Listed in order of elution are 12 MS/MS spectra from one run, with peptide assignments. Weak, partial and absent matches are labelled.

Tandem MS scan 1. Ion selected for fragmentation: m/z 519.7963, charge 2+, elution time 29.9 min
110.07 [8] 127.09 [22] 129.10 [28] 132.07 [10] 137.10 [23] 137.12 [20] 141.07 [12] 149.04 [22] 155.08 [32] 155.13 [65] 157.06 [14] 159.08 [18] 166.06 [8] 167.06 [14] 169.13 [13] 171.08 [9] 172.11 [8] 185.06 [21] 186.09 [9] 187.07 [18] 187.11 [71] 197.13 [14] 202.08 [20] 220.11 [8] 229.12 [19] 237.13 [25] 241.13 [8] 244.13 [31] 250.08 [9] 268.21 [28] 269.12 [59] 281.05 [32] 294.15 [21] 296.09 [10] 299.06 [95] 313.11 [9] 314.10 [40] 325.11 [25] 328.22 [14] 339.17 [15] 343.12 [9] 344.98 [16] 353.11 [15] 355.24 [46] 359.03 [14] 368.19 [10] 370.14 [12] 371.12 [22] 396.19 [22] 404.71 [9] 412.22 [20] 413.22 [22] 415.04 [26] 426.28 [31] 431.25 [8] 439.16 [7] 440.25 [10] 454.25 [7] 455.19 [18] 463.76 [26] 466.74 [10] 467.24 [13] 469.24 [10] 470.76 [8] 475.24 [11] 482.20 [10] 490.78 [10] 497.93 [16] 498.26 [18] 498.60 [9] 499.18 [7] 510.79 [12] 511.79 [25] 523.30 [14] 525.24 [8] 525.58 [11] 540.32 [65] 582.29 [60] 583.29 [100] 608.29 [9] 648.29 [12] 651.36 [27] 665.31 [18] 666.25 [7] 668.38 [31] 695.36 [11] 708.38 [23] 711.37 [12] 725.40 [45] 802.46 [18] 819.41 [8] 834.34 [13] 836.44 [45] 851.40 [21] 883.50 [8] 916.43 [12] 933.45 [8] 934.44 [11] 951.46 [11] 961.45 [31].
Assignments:
328.22 → y3 +PVL
802.46 → y7
237.13 → b2 +VH
711.37 → b6
404.71 → b7^2 +P
454.25 → b8^2 +V
510.79 → p-H2O^2
110.07 → imm. H
Top candidate: VHTVHHPVL
Reliability: 0.80
Could also be: n/a

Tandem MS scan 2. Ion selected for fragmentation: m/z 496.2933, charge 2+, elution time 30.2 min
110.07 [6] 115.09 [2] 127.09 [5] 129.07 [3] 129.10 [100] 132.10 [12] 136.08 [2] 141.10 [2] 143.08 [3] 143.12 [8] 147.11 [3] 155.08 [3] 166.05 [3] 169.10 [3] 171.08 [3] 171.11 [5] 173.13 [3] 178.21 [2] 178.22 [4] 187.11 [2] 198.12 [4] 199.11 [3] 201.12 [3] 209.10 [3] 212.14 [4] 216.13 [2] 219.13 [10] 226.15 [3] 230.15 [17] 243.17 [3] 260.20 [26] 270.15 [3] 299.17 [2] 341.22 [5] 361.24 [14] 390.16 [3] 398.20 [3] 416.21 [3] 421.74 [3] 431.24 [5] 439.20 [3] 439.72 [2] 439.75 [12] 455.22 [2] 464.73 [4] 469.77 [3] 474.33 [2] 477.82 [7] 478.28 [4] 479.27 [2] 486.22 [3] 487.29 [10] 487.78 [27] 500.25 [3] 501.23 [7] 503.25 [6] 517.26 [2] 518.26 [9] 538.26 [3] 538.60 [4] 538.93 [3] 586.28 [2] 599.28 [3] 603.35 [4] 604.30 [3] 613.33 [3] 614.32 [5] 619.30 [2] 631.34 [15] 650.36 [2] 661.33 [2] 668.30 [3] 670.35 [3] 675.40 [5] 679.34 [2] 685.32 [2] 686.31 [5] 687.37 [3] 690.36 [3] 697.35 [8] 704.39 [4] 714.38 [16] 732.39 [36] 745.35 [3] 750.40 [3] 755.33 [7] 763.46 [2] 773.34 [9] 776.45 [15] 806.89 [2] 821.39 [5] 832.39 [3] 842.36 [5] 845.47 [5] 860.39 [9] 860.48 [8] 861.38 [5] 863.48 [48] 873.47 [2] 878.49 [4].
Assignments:
132.10 → y1 +L
260.20 → y2 +K
361.24 → y3 +T
474.33 → y4 +I
675.40 → y6 +SN
776.45 → y7 +T
863.48 → y8 +S
216.13 → b2 +KS
518.26 → b5 +TSN
631.34 → b6 +I
732.39 → b7 +T
860.48 → b8 +K
243.17 → y2-NH3
845.47 → y8-H2O
198.12 → b2-H2O
199.11 → b2-NH3
299.17 → b3-H2O
500.25 → b5-H2O
501.23 → b5-NH3
613.33 → b6-H2O
614.32 → b6-NH3
714.38 → b7-H2O
421.74 → b8-H2O^2
603.35 → a6
704.39 → a7
487.29 → p-H2O^2
487.78 → p-NH3^2
212.14 → internal TK-H2O
230.15 → internal TK
390.16 → internal STSN
416.21 → internal TSNI
Top candidate: KSTSNITKL
Reliability: 0.99
Could also be: n/a
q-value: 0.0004 | Protein match: Nuclear receptor subfamily 1 group D member 1 (NR1D1, P20393) | Location: 117-125

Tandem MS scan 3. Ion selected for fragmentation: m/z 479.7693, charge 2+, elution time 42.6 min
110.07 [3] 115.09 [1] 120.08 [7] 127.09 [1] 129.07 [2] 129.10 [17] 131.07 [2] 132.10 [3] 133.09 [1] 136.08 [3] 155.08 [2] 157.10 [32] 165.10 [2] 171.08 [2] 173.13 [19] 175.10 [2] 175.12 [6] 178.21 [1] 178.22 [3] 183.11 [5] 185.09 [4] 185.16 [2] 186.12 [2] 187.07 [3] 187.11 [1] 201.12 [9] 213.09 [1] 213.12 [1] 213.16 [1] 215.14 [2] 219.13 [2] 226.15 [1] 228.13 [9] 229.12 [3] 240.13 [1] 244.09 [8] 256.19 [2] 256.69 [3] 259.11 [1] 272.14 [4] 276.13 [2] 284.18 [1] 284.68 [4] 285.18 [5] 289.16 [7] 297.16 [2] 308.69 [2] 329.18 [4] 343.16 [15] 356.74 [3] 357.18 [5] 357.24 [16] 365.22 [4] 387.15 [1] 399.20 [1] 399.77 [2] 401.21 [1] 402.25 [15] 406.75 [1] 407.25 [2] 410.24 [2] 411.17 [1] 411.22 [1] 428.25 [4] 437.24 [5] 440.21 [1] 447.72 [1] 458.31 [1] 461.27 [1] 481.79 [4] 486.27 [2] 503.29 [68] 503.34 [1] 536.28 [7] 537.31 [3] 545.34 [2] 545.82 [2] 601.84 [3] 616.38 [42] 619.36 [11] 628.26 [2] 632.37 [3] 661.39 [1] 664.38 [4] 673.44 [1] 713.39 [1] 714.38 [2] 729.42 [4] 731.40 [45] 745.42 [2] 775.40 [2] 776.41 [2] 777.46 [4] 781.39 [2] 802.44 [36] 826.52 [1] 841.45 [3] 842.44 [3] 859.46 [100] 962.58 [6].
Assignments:
175.12 → y1 +R
289.16 → y2 +N
402.25 → y3 +I
503.29 → y4 +T
616.38 → y5 +I
308.69 → y5^2
731.40 → y6 +D
802.44 → y7 +A
859.46 → y8 +G
157.10 → b2 +VG
228.13 → b3 +A
343.16 → b4 +D
272.14 → y2-NH3
486.27 → y4-NH3
713.39 → y6-H2O
714.38 → y6-NH3
841.45 → y8-H2O
842.44 → y8-NH3
129.10 → a2
129.07 → internal GA
187.07 → internal AD
201.12 → internal DI-CO
215.14 → internal IT
229.12 → internal DI
244.09 → internal GAD
329.18 → internal TIN
357.18 → internal GADI
Top candidate: VGADITINR
Reliability: 0.99
Could also be: n/a
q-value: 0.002 | Protein match: 60 kDa lysophospholipase (ASPG, Q86U10) | Location: 208-216

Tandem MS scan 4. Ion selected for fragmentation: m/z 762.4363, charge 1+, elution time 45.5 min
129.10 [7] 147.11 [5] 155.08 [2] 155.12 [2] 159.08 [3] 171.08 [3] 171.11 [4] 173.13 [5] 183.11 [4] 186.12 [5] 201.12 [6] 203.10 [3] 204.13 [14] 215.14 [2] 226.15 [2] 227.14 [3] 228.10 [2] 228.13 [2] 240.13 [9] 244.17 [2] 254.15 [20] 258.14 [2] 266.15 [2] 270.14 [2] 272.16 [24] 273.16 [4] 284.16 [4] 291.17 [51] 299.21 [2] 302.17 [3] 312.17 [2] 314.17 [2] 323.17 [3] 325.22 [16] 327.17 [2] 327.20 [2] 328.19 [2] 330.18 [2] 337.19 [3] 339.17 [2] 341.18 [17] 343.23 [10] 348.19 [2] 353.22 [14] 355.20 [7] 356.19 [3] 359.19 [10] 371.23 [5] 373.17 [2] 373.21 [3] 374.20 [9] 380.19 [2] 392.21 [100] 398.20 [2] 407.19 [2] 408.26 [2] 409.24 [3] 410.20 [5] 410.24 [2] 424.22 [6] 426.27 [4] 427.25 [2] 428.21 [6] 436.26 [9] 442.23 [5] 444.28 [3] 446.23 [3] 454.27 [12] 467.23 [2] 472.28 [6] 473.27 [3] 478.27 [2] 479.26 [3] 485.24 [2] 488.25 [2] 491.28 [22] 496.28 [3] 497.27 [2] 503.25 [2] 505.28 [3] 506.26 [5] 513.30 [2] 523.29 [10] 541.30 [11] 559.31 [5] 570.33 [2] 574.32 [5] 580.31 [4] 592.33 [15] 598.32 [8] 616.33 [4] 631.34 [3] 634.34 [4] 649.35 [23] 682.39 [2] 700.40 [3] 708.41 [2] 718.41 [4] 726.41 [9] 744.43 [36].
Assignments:
147.11 → y1 +K
204.13 → y2 +G
291.17 → y3 +S
392.21 → y4 +T
491.28 → y5 +V
592.33 → y6 +T
649.35 → y7 +G
171.11 → b2 +IG
272.16 → b3 +T
371.23 → b4 +V
472.28 → b5 +T
559.31 → b6 +S
616.33 → b7 +G
129.10 → y1-H2O
186.12 → y2-H2O
273.16 → y3-H2O
374.20 → y4-H2O
473.27 → y5-H2O
574.32 → y6-H2O
631.34 → y7-H2O
353.22 → b4-H2O
454.27 → b5-H2O
541.30 → b6-H2O
598.32 → b7-H2O
244.17 → a3
343.23 → a4
444.28 → a5
744.43 → p-H2O
159.08 → internal GT
173.13 → internal TV-CO
183.11 → internal TV-H2O
201.12 → internal TV
240.13 → internal GTV-H2O
258.14 → internal GTV
284.16 → internal TVT-H2O
302.17 → internal TVT
359.19 → internal GTVT
Top candidate: IGTVTSGK
Reliability: 0.99
Could also be: n/a
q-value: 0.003 | Protein match: Antithrombin-III (SERPINC1, P01008) | Location: 6-13

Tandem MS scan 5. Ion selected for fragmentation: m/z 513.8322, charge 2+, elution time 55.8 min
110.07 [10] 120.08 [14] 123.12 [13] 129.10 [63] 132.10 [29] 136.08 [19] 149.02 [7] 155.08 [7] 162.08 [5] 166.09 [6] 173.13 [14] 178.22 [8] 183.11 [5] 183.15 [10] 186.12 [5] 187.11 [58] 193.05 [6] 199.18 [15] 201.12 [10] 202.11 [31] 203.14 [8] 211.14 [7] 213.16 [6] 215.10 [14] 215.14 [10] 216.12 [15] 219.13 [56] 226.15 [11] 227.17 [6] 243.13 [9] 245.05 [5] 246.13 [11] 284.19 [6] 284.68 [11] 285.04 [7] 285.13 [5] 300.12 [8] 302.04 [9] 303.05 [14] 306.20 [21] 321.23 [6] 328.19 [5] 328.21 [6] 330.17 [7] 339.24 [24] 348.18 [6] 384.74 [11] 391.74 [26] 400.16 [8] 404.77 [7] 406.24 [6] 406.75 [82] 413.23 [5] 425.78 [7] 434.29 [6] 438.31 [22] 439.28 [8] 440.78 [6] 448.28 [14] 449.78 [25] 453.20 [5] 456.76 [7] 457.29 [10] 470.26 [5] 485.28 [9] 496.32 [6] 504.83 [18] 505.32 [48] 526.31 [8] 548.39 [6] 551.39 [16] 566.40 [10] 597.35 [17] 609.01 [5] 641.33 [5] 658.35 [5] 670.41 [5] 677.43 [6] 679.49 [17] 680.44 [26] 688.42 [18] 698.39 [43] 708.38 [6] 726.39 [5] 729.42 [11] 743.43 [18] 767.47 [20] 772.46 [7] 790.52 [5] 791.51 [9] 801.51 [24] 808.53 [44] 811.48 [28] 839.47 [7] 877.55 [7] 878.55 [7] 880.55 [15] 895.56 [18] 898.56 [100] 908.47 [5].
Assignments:
132.10 → y1 +L
219.13 → y2 +S
348.18 → y3 +E
688.42 → y6 +KVL
801.51 → y7 +L
898.56 → y8 +P
449.78 → y8^2
226.15 → b2 +KP
339.24 → b3 +L
566.40 → b5 +KV
679.49 → b6 +L
808.53 → b7 +E
404.77 → b7^2
895.56 → b8 +S
448.28 → b8^2
201.12 → y2-H2O
330.17 → y3-H2O
670.41 → y6-H2O
880.55 → y8-H2O
440.78 → y8-H2O^2
321.23 → b3-H2O
548.39 → b5-H2O
790.52 → b7-H2O
791.51 → b7-NH3
877.55 → b8-H2O
439.28 → b8-H2O^2
504.83 → p-H2O^2
505.32 → p-NH3^2
438.31 → internal PLKV
551.39 → internal PLKVL
680.44 → internal PLKVLE
Top candidate: KPLKVLESL
Reliability: 0.99
Could also be: n/a
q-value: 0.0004 | Protein match: Caspase-4 (CASP4, P49662) | Location: 9-17
Probable co-eluting peptide: DVITALTHR (2+), giving b2 215.10, b3 328.19, y3 413.23, y4 526.31, y5 597.35, y6 698.39, y7 811.48

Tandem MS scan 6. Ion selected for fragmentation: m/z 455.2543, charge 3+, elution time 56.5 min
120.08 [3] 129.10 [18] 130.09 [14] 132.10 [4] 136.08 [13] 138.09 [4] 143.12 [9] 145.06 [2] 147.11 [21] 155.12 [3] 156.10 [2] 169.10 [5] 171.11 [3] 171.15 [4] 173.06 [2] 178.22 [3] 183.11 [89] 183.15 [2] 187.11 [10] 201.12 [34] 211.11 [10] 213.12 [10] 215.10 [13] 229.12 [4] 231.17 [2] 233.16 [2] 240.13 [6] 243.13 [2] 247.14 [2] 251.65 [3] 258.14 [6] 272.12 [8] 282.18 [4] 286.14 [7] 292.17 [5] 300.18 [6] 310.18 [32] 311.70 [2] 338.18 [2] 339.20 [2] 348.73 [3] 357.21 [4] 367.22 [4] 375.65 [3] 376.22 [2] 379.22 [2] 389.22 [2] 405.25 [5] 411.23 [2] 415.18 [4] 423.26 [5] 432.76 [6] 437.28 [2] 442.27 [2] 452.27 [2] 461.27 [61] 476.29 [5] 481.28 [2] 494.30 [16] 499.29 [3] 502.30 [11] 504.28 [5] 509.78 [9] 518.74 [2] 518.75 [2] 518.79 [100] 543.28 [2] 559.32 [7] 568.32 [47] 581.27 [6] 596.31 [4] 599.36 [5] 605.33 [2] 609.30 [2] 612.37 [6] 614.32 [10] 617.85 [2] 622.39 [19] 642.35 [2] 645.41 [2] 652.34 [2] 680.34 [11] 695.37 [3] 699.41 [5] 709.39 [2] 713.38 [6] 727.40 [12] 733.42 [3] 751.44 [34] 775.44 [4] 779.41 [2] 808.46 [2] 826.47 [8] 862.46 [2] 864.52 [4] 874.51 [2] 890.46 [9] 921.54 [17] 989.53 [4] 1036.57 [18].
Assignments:
147.11 → y1 +K
310.18 → y2 +Y
423.26 → y3 +I
494.30 → y4 +A
622.39 → y5 +K
311.70 → y5^2
751.44 → y6 +E
376.22 → y6^2
864.52 → y7 +L
432.76 → y7^2
921.54 → y8 +G
461.27 → y8^2
1036.57 → y9 +D
518.79 → y9^2
568.32 → y10^2 +V
379.22 → y10^3
617.85 → y11^2 +V
229.12 → b2 +EV
129.10 → y1-H2O
130.09 → y1-NH3
292.17 → y2-H2O
405.25 → y3-H2O
476.29 → y4-H2O
733.42 → y6-H2O
367.22 → y6-H2O^2
452.27 → y8-H2O^2
509.78 → y9-H2O^2
559.32 → y10-H2O^2
211.11 → b2-H2O
201.12 → a2
143.12 → internal GL-CO
145.06 → internal DG-CO
171.11 → internal GL
173.06 → internal DG
187.11 → internal VD-CO
215.10 → internal VD
240.13 → internal EK-H2O
243.13 → internal LE
258.14 → internal EK
272.12 → internal VDG
286.14 → internal DGL
415.18 → internal DGLE
442.27 → internal LEKA
136.08 → imm. Y
Top candidate: EVVDGLEKAIYK
Reliability: 0.99
Could also be: n/a
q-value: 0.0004 | Protein match: Catechol O-methyltransferase (COMT, P21964) | Location: 252-263

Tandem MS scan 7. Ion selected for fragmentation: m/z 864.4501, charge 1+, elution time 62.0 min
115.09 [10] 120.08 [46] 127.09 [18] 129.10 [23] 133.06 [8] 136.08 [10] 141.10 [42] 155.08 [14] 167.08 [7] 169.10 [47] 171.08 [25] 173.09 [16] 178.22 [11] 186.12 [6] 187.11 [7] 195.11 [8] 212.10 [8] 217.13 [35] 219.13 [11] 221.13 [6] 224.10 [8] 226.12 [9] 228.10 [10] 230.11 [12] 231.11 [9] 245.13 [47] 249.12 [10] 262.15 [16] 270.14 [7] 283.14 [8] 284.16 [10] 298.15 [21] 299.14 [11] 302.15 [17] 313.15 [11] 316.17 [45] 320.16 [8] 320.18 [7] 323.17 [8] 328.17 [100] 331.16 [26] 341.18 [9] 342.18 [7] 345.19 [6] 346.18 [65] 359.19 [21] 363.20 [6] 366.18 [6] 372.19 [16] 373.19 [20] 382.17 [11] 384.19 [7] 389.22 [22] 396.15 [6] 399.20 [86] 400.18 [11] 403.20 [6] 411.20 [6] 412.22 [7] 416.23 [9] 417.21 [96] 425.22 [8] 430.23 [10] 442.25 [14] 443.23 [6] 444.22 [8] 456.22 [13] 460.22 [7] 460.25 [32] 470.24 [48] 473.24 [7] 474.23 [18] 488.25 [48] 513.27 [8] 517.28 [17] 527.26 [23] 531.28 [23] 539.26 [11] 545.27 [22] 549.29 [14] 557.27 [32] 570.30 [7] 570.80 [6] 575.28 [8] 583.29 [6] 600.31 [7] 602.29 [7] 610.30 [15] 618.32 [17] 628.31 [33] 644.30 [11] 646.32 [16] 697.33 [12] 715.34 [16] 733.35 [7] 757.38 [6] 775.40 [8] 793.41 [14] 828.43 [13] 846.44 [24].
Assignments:
219.13 → y2 +SL
320.18 → y3 +T
549.29 → y6 +TAG
793.41 → y8 +PF
169.10 → b2 +AP
316.17 → b3 +F
417.21 → b4 +T
488.25 → b5 +A
545.27 → b6 +G
646.32 → b7 +T
733.35 → b8 +S
359.19 → y4-H2O
430.23 → y5-H2O
531.28 → y6-H2O
775.40 → y8-H2O
399.20 → b4-H2O
470.24 → b5-H2O
527.26 → b6-H2O
628.31 → b7-H2O
715.34 → b8-H2O
141.10 → a2
389.22 → a4
460.25 → a5
517.28 → a6
618.32 → a7
846.44 → p-H2O
212.10 → internal TAG-H2O
230.11 → internal TAG
302.15 → internal FTA-H2O
320.16 → internal FTA
328.17 → internal PFT-H2O
331.16 → internal TAGT
346.18 → internal PFT
474.23 → internal PFTAG
575.28 → internal PFTAGT
120.08 → imm. F
Top candidate: APFTAGTSL
Reliability: 0.99
Could also be: n/a
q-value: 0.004 | Protein match: Apolipoprotein L3 (APOL3, O95236) | Location: 209-217

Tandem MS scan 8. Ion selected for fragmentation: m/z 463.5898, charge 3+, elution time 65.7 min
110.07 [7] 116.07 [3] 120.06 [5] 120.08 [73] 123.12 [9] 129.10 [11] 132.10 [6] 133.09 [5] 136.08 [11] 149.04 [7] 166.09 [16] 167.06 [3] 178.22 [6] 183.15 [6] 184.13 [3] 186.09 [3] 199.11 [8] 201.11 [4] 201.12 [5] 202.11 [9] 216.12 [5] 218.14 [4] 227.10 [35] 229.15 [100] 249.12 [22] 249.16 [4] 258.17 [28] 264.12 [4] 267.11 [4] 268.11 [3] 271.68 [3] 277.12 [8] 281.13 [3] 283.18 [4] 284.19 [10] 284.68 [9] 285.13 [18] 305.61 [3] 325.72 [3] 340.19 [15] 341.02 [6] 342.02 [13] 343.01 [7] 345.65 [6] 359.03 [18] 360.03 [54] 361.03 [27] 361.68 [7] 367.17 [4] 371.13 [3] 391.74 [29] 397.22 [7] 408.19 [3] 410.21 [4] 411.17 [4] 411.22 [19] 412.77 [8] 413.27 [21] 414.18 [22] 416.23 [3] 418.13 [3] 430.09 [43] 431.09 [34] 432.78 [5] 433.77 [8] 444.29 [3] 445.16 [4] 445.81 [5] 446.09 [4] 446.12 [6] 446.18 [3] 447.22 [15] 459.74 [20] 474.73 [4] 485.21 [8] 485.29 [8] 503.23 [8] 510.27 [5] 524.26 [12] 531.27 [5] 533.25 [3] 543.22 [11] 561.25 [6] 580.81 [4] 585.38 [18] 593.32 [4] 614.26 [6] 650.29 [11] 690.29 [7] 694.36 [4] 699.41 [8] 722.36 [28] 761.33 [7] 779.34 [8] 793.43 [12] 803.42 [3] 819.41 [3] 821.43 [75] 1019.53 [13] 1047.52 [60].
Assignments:
132.10 → y1 +L
229.15 → y2 +P
593.32 → b5
722.36 → b6 +E
361.68 → b6^2
821.43 → b7 +V
411.22 → b7^2
459.74 → b8^2 +P
1047.52 → b9 +E
524.26 → b9^2
580.81 → b10^2 +L
803.42 → b7-H2O
694.36 → a6
793.43 → a7
1019.53 → a9
340.19 → internal PEL
110.07 → imm. H
Top candidate: GHRIEEVPELPL
Reliability: 0.99
Could also be: n/a
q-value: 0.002 | Protein match: Large ribosomal subunit protein uL4 (RPL4, P36578) | Location: 141-152

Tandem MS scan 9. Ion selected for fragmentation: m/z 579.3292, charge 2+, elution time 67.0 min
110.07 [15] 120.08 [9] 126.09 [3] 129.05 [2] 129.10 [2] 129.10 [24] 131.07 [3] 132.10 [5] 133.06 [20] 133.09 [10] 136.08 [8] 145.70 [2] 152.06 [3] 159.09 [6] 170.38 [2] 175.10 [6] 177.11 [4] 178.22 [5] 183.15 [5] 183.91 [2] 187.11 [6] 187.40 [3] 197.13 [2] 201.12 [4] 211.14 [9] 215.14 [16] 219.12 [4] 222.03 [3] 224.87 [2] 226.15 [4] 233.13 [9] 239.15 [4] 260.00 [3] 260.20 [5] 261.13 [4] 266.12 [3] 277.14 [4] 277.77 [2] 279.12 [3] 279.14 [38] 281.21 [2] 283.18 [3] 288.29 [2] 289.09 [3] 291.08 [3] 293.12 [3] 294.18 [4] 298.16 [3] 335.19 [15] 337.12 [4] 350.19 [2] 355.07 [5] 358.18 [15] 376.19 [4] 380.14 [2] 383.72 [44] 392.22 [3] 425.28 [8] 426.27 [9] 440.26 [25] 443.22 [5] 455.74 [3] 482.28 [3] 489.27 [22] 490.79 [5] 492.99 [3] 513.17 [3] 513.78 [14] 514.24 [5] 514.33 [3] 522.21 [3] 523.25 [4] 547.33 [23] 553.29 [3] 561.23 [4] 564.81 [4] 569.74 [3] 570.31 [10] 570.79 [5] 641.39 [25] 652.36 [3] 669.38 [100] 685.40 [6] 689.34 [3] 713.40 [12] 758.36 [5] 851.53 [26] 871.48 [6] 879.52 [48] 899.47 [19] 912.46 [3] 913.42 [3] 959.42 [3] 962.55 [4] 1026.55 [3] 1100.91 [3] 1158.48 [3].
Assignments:
132.10 → y1 +L
279.14 → y2 +M(+15.99)
392.22 → y3 +L
489.27 → y4 +P
570.31 → b4
669.38 → b5 +V
335.19 → b5^2
383.72 → b6^2 +P
879.52 → b7 +L
440.26 → b7^2
1026.55 → b8 +M(+15.99)
513.78 → b8^2
215.14 → y2-CH4SO
261.13 → y2-H2O
425.28 → y4-CH4SO
277.14 → b2-NH3
553.29 → b4-NH3
652.36 → b5-NH3
641.39 → a5
851.53 → a7
547.33 → p-CH4SO^2
183.15 → internal PL-CO
197.13 → internal VP
211.14 → internal PL
358.18 → internal PLM(+15.99)
110.07 → imm. H
136.08 → imm. Y
Top candidate: HRIYVPLM(+15.99)L
Reliability: 0.99
Could also be: n/a
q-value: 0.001 | Protein match: Monoacylglycerol lipase ABHD2 (ABHD2, P08910) | Location: 331-339

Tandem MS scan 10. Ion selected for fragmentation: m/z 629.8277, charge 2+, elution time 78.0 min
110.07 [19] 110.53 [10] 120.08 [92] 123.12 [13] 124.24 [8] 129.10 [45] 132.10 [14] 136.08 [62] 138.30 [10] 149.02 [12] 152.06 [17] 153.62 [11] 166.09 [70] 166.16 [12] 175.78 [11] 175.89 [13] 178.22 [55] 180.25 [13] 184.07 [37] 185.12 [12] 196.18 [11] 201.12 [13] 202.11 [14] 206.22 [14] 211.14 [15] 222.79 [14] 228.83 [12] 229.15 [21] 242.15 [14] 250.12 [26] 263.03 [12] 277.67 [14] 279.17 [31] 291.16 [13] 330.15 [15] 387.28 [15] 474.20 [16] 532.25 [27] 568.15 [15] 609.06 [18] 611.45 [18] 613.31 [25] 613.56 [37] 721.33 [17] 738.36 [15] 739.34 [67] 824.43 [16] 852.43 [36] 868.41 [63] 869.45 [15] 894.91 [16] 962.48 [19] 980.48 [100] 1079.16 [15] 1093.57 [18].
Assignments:
166.09 → y1 +F
279.17 → y2 +L
739.34 → b6
852.43 → b7 +L
980.48 → b8 +Q
1093.57 → b9 +L
721.33 → b6-H2O
962.48 → b8-H2O
824.43 → a7
120.08 → imm. F
136.08 → imm. Y
Top candidate: KYFQGDLQLF
Reliability: 0.90
Could also be: n/a
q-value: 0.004 | Protein match: [Pyruvate dehydrogenase (acetyl-transferring)] kinase isozyme 2, mitochondrial (PDK2, Q15119) | Location: 338-347

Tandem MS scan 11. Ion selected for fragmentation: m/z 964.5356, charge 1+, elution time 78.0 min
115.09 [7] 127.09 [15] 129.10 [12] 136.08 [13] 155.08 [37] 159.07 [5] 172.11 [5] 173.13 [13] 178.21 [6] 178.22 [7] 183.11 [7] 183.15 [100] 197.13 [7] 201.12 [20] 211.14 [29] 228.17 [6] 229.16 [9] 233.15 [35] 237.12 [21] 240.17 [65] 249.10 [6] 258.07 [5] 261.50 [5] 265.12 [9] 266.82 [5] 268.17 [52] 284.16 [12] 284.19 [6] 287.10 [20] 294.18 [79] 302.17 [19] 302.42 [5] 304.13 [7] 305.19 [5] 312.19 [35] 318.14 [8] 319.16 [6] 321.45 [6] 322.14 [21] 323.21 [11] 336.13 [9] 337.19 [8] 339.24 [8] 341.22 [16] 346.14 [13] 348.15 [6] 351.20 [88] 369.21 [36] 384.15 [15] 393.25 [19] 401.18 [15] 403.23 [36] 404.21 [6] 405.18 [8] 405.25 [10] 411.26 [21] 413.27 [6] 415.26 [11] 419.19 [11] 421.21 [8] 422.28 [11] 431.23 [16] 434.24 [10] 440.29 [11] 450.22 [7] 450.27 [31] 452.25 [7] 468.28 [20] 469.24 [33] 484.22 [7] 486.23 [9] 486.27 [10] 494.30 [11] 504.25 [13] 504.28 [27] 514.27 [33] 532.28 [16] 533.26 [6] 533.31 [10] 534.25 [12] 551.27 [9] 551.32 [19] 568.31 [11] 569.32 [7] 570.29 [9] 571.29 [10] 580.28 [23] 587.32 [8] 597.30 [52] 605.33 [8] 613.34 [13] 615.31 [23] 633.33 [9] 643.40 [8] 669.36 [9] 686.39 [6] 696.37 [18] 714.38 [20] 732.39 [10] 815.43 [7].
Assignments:
233.15 → y2 +TI
643.40 → y6
265.12 → b2 +TY
322.14 → b3 +G
419.19 → b4 +P
532.28 → b5 +I
633.33 → b6 +T
732.39 → b7 +V
415.26 → y4-H2O
401.18 → b4-H2O
514.27 → b5-H2O
615.31 → b6-H2O
714.38 → b7-H2O
815.43 → b8-H2O
237.12 → a2
504.28 → a5
605.33 → a6
136.08 → imm. Y
Top candidate: TYGPITVTI
Reliability: 0.99
Could also be: n/a
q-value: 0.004 | Protein match: Cathepsin W (CTSW, P56202) | Location: 256-264

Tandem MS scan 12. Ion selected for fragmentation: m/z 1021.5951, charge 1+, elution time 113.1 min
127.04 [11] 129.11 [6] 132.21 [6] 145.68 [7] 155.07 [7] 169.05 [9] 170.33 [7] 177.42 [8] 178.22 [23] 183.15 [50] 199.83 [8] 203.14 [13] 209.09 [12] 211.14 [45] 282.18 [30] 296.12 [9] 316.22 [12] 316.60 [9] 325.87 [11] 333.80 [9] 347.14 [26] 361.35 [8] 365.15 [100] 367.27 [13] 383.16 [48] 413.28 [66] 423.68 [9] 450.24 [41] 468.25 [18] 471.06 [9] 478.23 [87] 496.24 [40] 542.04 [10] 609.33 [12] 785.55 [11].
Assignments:
203.14 → y2 +AL
316.22 → y3 +L
413.28 → y4 +P
209.09 → b2 +(-17.03)-QP
296.12 → b3 +S
383.16 → b4 +S
496.24 → b5 +L
609.33 → b6 +L
478.23 → b5-H2O
468.25 → a5
282.18 → internal PLA
Top candidate: (-17.03)-QPSSLLPLAL
Reliability: 0.99
Could also be: n/a
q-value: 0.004 | Protein match: Cathepsin D (CTSD, P07339) | Location: 2-11

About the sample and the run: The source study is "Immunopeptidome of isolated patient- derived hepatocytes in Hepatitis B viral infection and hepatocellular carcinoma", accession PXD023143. Organism(s): Homo sapiens. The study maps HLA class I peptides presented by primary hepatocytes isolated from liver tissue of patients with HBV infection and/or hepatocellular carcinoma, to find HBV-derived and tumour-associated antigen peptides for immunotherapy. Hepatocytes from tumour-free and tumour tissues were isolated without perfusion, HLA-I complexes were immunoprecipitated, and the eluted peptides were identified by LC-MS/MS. Sample conditions: extract: HLA-I bound peptides (immunoprecipitation). Digestion enzyme: none used. Fragmentation: HCD; instrument: Orbitrap Fusion Lumos.